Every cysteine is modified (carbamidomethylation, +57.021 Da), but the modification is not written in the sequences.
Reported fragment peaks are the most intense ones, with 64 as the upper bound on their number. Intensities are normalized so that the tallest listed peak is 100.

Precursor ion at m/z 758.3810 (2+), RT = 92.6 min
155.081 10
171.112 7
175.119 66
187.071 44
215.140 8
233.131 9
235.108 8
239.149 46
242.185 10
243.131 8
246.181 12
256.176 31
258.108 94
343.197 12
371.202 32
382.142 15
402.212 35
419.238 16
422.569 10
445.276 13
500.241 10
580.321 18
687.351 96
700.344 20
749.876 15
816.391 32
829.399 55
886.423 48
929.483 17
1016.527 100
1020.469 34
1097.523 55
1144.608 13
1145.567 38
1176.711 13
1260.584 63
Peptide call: unassigned
Precursor neutral mass: 1514.747 Da

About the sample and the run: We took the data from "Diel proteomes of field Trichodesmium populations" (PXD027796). Digested with trypsin. Instrument used: Q Exactive HF.